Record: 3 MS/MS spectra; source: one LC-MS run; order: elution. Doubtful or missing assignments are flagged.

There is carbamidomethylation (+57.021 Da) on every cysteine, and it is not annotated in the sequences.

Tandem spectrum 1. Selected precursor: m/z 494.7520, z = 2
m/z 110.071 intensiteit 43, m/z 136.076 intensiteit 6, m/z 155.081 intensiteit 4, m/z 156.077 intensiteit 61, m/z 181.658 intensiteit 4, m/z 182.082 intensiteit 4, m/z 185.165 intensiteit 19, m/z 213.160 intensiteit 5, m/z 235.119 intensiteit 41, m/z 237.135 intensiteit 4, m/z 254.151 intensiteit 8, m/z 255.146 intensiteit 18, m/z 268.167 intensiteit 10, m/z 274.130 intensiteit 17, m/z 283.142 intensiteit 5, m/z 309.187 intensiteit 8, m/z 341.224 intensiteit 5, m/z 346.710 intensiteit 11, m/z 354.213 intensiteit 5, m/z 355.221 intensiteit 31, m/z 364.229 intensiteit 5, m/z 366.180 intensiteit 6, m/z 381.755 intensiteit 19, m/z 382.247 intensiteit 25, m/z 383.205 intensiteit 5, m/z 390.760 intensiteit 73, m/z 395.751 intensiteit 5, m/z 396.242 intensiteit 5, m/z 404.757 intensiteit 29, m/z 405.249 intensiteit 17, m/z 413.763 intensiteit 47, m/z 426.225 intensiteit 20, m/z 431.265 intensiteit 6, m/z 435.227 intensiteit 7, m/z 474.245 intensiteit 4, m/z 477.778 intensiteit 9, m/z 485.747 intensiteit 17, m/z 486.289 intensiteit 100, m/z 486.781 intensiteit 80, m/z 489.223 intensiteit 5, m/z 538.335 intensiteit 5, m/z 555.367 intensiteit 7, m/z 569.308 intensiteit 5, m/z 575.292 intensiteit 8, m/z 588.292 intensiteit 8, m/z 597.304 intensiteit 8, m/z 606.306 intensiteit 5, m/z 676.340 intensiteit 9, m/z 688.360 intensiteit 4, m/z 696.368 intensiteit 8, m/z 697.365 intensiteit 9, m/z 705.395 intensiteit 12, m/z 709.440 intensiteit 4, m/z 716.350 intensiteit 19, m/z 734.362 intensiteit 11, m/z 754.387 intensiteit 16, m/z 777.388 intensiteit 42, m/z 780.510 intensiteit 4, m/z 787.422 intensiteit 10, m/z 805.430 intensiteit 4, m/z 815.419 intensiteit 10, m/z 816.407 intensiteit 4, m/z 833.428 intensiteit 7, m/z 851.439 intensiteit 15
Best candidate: HPGGASVQVH (near certain, 99%)
Calculated monoisotopic mass: 987.4886 Da | Precursor neutral mass: 987.489 Da
Fragment annotation:
m/z 110.071 intensiteit 43 [H immonium], m/z 136.076 intensiteit 6 [?], m/z 155.081 intensiteit 4 [?], m/z 156.077 intensiteit 61 [y1], m/z 181.658 intensiteit 4 [?], m/z 182.082 intensiteit 4 [?], m/z 185.165 intensiteit 19 [?], m/z 213.160 intensiteit 5 [?], m/z 235.119 intensiteit 41 [b2], m/z 237.135 intensiteit 4 [y2-H2O], m/z 254.151 intensiteit 8 [?], m/z 255.146 intensiteit 18 [y2], m/z 268.167 intensiteit 10 [?], m/z 274.130 intensiteit 17 [b3-H2O], m/z 283.142 intensiteit 5 [int PGGA], m/z 309.187 intensiteit 8 [?], m/z 341.224 intensiteit 5 [?], m/z 346.710 intensiteit 11 [?], m/z 354.213 intensiteit 5 [?], m/z 355.221 intensiteit 31 [?], m/z 364.229 intensiteit 5 [?], m/z 366.180 intensiteit 6 [y3-NH3], m/z 381.755 intensiteit 19 [?], m/z 382.247 intensiteit 25 [?], m/z 383.205 intensiteit 5 [y3], m/z 390.760 intensiteit 73 [?], m/z 395.751 intensiteit 5 [?], m/z 396.242 intensiteit 5 [?], m/z 404.757 intensiteit 29 [?], m/z 405.249 intensiteit 17 [?], m/z 413.763 intensiteit 47 [?], m/z 426.225 intensiteit 20 [y9(2+)], m/z 431.265 intensiteit 6 [?], m/z 435.227 intensiteit 7 [?], m/z 474.245 intensiteit 4 [?], m/z 477.778 intensiteit 9 [?], m/z 485.747 intensiteit 17 [parent-H2O(2+)], m/z 486.289 intensiteit 100 [?], m/z 486.781 intensiteit 80 [?], m/z 489.223 intensiteit 5 [b6-H2O], m/z 538.335 intensiteit 5 [?], m/z 555.367 intensiteit 7 [?], m/z 569.308 intensiteit 5 [y5], m/z 575.292 intensiteit 8 [?], m/z 588.292 intensiteit 8 [b7-H2O], m/z 597.304 intensiteit 8 [?], m/z 606.306 intensiteit 5 [b7], m/z 676.340 intensiteit 9 [?], m/z 688.360 intensiteit 4 [?], m/z 696.368 intensiteit 8 [?], m/z 697.365 intensiteit 9 [y7], m/z 705.395 intensiteit 12 [?], m/z 709.440 intensiteit 4 [?], m/z 716.350 intensiteit 19 [b8-H2O], m/z 734.362 intensiteit 11 [b8], m/z 754.387 intensiteit 16 [y8], m/z 777.388 intensiteit 42 [?], m/z 780.510 intensiteit 4 [?], m/z 787.422 intensiteit 10 [?], m/z 805.430 intensiteit 4 [a9], m/z 815.419 intensiteit 10 [b9-H2O], m/z 816.407 intensiteit 4 [b9-NH3], m/z 833.428 intensiteit 7 [b9], m/z 851.439 intensiteit 15 [y9]

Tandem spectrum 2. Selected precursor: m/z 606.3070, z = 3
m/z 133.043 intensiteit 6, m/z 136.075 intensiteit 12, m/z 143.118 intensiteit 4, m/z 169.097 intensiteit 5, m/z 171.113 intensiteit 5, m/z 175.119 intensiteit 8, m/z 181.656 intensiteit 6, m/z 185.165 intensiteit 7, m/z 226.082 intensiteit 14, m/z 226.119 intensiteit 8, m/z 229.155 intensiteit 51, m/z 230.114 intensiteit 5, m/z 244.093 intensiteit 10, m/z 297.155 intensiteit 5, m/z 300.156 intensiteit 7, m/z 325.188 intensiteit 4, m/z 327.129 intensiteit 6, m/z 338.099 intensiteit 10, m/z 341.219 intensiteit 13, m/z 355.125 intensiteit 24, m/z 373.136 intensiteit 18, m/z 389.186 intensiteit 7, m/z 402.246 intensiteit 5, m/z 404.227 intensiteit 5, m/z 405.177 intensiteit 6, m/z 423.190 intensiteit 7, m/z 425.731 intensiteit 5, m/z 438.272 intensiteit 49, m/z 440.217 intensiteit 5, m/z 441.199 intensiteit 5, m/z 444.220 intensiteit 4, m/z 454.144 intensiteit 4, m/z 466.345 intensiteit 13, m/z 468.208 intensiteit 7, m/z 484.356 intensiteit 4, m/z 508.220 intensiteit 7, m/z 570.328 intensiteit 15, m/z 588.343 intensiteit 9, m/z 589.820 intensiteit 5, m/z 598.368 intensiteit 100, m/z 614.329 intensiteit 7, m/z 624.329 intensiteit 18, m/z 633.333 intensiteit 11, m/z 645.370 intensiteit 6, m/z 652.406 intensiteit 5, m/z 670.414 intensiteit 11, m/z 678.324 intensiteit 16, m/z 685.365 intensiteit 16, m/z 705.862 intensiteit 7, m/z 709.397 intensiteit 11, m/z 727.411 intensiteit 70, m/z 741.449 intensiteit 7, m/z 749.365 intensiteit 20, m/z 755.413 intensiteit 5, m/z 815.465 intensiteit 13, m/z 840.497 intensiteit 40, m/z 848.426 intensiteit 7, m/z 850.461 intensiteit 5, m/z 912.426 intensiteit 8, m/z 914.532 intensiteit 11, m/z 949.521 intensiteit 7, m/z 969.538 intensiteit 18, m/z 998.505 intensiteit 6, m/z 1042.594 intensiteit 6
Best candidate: KANAQHTVVTQSYCPL (likely, 75%)
Precursor neutral mass: 1815.899 Da
Fragment annotation:
m/z 133.043 intensiteit 6 [C(cam) immonium], m/z 136.075 intensiteit 12 [Y immonium], m/z 143.118 intensiteit 4 [?], m/z 169.097 intensiteit 5 [?], m/z 171.113 intensiteit 5 [?], m/z 175.119 intensiteit 8 [?], m/z 181.656 intensiteit 6 [?], m/z 185.165 intensiteit 7 [?], m/z 226.082 intensiteit 14 [?], m/z 226.119 intensiteit 8 [?], m/z 229.155 intensiteit 51 [y2], m/z 230.114 intensiteit 5 [?], m/z 244.093 intensiteit 10 [?], m/z 297.155 intensiteit 5 [b3-NH3], m/z 300.156 intensiteit 7 [?], m/z 325.188 intensiteit 4 [?], m/z 327.129 intensiteit 6 [?], m/z 338.099 intensiteit 10 [?], m/z 341.219 intensiteit 13 [?], m/z 355.125 intensiteit 24 [?], m/z 373.136 intensiteit 18 [?], m/z 389.186 intensiteit 7 [y3], m/z 402.246 intensiteit 5 [?], m/z 404.227 intensiteit 5 [?], m/z 405.177 intensiteit 6 [?], m/z 423.190 intensiteit 7 [?], m/z 425.731 intensiteit 5 [b8(2+)], m/z 438.272 intensiteit 49 [?], m/z 440.217 intensiteit 5 [?], m/z 441.199 intensiteit 5 [?], m/z 444.220 intensiteit 4 [?], m/z 454.144 intensiteit 4 [?], m/z 466.345 intensiteit 13 [?], m/z 468.208 intensiteit 7 [?], m/z 484.356 intensiteit 4 [?], m/z 508.220 intensiteit 7 [?], m/z 570.328 intensiteit 15 [?], m/z 588.343 intensiteit 9 [?], m/z 589.820 intensiteit 5 [b11(2+)], m/z 598.368 intensiteit 100 [?], m/z 614.329 intensiteit 7 [?], m/z 624.329 intensiteit 18 [b12-H2O(2+)], m/z 633.333 intensiteit 11 [b12(2+)], m/z 645.370 intensiteit 6 [?], m/z 652.406 intensiteit 5 [?], m/z 670.414 intensiteit 11 [?], m/z 678.324 intensiteit 16 [?], m/z 685.365 intensiteit 16 [?], m/z 705.862 intensiteit 7 [b13-H2O(2+)], m/z 709.397 intensiteit 11 [?], m/z 727.411 intensiteit 70 [?], m/z 741.449 intensiteit 7 [?], m/z 749.365 intensiteit 20 [?], m/z 755.413 intensiteit 5 [?], m/z 815.465 intensiteit 13 [?], m/z 840.497 intensiteit 40 [?], m/z 848.426 intensiteit 7 [?], m/z 850.461 intensiteit 5 [b8], m/z 912.426 intensiteit 8 [?], m/z 914.532 intensiteit 11 [?], m/z 949.521 intensiteit 7 [b9], m/z 969.538 intensiteit 18 [?], m/z 998.505 intensiteit 6 [?], m/z 1042.594 intensiteit 6 [?]

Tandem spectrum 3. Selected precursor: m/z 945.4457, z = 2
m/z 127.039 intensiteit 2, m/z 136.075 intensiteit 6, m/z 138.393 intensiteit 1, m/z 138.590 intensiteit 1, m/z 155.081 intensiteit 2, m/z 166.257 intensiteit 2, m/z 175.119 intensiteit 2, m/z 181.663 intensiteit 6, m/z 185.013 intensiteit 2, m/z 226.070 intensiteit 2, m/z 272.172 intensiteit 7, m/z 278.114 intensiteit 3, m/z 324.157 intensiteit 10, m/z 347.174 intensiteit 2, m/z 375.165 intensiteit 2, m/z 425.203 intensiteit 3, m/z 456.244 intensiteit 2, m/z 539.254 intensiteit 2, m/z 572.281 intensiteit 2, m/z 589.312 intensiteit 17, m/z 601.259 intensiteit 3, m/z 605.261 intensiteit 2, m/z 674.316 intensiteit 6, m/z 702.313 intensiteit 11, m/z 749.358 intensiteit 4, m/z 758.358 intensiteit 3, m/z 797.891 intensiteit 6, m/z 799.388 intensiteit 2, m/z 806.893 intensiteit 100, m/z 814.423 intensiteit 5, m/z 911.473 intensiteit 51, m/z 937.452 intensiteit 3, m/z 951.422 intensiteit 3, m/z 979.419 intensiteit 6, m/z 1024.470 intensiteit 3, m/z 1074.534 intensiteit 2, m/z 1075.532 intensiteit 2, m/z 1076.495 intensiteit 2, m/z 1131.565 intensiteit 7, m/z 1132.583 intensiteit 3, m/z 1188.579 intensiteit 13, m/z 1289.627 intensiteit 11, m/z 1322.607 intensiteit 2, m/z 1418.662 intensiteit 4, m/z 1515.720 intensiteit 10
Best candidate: GGYPPETGGYPPQPGYPR (near certain, 99%)
Calculated monoisotopic mass: 1888.8744 Da | Precursor neutral mass: 1888.877 Da
Fragment annotation:
m/z 127.039 intensiteit 2 [?], m/z 136.075 intensiteit 6 [Y immonium], m/z 138.393 intensiteit 1 [?], m/z 138.590 intensiteit 1 [?], m/z 155.081 intensiteit 2 [int PG], m/z 166.257 intensiteit 2 [?], m/z 175.119 intensiteit 2 [y1], m/z 181.663 intensiteit 6 [?], m/z 185.013 intensiteit 2 [?], m/z 226.070 intensiteit 2 [?], m/z 272.172 intensiteit 7 [y2], m/z 278.114 intensiteit 3 [b3], m/z 324.157 intensiteit 10 [int PPE], m/z 347.174 intensiteit 2 [a4], m/z 375.165 intensiteit 2 [b4], m/z 425.203 intensiteit 3 [int PPET], m/z 456.244 intensiteit 2 [?], m/z 539.254 intensiteit 2 [?], m/z 572.281 intensiteit 2 [y5-NH3], m/z 589.312 intensiteit 17 [y5], m/z 601.259 intensiteit 3 [b6], m/z 605.261 intensiteit 2 [int PETGGY], m/z 674.316 intensiteit 6 [a7], m/z 702.313 intensiteit 11 [b7], m/z 749.358 intensiteit 4 [y14-H2O(2+)], m/z 758.358 intensiteit 3 [y14(2+)], m/z 797.891 intensiteit 6 [y15-H2O(2+)], m/z 799.388 intensiteit 2 [?], m/z 806.893 intensiteit 100 [y15(2+)], m/z 814.423 intensiteit 5 [y7], m/z 911.473 intensiteit 51 [y8], m/z 937.452 intensiteit 3 [?], m/z 951.422 intensiteit 3 [a10], m/z 979.419 intensiteit 6 [b10], m/z 1024.470 intensiteit 3 [?], m/z 1074.534 intensiteit 2 [y9], m/z 1075.532 intensiteit 2 [y9+i], m/z 1076.495 intensiteit 2 [?], m/z 1131.565 intensiteit 7 [y10], m/z 1132.583 intensiteit 3 [?], m/z 1188.579 intensiteit 13 [y11], m/z 1289.627 intensiteit 11 [y12], m/z 1322.607 intensiteit 2 [?], m/z 1418.662 intensiteit 4 [y13], m/z 1515.720 intensiteit 10 [y14]

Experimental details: The sample analysed here came from Mycobacterium tuberculosis H37Rv. The study uses induction of the ribosome-stalling toxin VapC4 in Mycobacterium tuberculosis to find newly synthesized proteins and help annotate open reading frames. A vapC4 expression plasmid was induced (or not) with anhydrotetracycline in a parental strain and a vapBC4 deletion strain, and nascent proteins were labelled and enriched. The protease used was trypsin. The spectra were recorded on Orbitrap Eclipse.